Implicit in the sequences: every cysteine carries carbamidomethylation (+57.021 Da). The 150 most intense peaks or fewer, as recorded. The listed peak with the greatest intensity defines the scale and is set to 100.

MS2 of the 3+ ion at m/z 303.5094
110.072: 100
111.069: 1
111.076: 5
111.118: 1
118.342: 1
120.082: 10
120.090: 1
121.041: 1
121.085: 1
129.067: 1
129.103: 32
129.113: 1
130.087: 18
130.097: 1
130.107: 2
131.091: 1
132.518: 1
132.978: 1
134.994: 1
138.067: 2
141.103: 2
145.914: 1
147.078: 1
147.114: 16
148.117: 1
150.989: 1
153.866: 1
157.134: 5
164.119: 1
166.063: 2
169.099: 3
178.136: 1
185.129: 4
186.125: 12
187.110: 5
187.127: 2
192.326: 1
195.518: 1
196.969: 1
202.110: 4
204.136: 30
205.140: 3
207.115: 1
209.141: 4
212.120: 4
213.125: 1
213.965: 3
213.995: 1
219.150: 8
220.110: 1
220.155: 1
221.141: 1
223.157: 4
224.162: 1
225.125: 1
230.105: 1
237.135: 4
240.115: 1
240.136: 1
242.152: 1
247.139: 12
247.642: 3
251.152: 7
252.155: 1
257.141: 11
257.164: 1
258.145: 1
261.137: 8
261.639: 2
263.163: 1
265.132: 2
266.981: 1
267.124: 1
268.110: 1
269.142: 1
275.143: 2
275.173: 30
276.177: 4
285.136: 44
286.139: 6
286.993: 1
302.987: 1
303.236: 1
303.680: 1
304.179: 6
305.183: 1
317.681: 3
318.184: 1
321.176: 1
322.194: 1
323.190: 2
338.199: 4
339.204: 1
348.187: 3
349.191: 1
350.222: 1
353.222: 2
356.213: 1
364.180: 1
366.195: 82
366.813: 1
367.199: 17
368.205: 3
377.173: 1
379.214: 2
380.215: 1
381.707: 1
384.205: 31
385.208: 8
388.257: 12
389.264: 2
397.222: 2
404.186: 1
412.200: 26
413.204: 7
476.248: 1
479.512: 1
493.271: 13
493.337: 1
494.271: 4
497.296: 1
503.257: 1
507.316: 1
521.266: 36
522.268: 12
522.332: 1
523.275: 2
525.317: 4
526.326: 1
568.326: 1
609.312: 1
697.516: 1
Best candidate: HFVHLAGK
Reliability: confident, 99%
Formula: C43H65N13O9
Theoretical neutral mass: 907.5028 Da
Precursor mass error: +3.9 ppm
Backbone bonds with an ion: 6 of 7
Protein: Glucocorticoid modulatory element-binding protein 1 (GMEB1, Q9Y692)
Observed mass: 907.506 Da
Assigned peaks:
m/z 147.114: y1 +K
m/z 204.136: y2 +G
m/z 275.173: y3 +A
m/z 388.257: y4 +L
m/z 525.317: y5 +H
m/z 263.163: y5^2
m/z 285.136: b2 +HF
m/z 384.205: b3 +V
m/z 521.266: b4 +H
m/z 261.137: b4^2
m/z 317.681: b5^2 +L
m/z 381.707: b7^2 +AG
m/z 129.103: y1-H2O
m/z 130.087: y1-NH3
m/z 186.125: y2-H2O
m/z 187.110: y2-NH3
m/z 257.164: y3-H2O
m/z 267.124: b2-H2O
m/z 366.195: b3-H2O
m/z 503.257: b4-H2O
m/z 257.141: a2
m/z 356.213: a3
m/z 493.271: a4
m/z 129.067: internal-AG
m/z 157.134: internal-LA-CO
m/z 185.129: internal-LA
m/z 209.141: internal-VH-CO
m/z 223.157: internal-HL-CO
m/z 237.135: internal-VH
m/z 242.152: internal-LAG
m/z 251.152: internal-HL
m/z 350.222: internal-VHL
m/z 379.214: internal-HLAG
m/z 110.072: immonium H
m/z 120.082: immonium F
m/z 111.076: immonium H isotope
m/z 121.085: immonium F isotope
m/z 131.091: y1-NH3 isotope
m/z 148.117: y1 isotope
m/z 187.127: y2-H2O isotope
m/z 205.140: y2 isotope
m/z 224.162: internal-HL-CO isotope
m/z 252.155: internal-HL isotope
m/z 258.145: a2 isotope
m/z 261.639: b4^2 isotope
m/z 276.177: y3 isotope
m/z 286.139: b2 isotope
m/z 318.184: b5^2 isotope
m/z 367.199: b3-H2O isotope
m/z 368.205: b3-H2O 2nd isotope
m/z 380.215: internal-HLAG isotope
m/z 385.208: b3 isotope
m/z 389.264: y4 isotope
m/z 494.271: a4 isotope
m/z 522.268: b4 isotope
m/z 523.275: b4 2nd isotope

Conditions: The sample derives from Homo sapiens. enzyme=trypsin. Fragmentation | HCD.